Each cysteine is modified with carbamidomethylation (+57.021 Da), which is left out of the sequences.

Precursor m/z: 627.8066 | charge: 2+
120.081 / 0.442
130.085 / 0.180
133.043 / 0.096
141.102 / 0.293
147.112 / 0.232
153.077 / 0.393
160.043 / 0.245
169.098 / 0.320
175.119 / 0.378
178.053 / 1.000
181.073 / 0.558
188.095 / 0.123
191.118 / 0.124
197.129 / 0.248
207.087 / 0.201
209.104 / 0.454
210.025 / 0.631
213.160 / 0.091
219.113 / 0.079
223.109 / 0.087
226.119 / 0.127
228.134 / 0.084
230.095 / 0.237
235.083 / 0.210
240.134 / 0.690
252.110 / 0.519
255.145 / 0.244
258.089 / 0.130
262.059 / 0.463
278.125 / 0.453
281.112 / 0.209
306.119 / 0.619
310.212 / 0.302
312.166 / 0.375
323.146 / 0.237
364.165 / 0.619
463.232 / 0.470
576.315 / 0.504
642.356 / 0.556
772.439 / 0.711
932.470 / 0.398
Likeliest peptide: [Carbamyl]-HAACPVLVGCK
Conf.: 0.90
Mods: carbamylation on the N-terminus
Molecular formula: C52H87N17O15S2
Theoretical neutral mass: 1253.6009 Da
Mass error: -1.8 ppm
Intensity explained: 36%
Cleavages seen: 8 of 10
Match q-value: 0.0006
Protein match: Prolyl 4-hydroxylase subunit alpha-2 (P4HA2, O15460)
Location: 501-511
Observed mass: 1253.599 Da
Residues the ladder does not order: P5-V6, G9-C10
Peaks accounted for: 772.439 is y7; 364.165 is y3; 181.073 is b1; 252.110 is b2; 576.315 is y5; 463.232 is y4; 932.470 is y8; 153.077 is a1; 310.212 is internal-PVL; 323.146 is b3; 147.112 is y1; 130.085 is y1-NH3; 133.043 is imm. C(cam)

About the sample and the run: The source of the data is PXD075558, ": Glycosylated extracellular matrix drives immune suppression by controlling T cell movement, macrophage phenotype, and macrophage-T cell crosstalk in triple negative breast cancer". The analysed material came from Homo sapiens. Cleavage enzyme: trypsin. The instrument used was Q Exactive.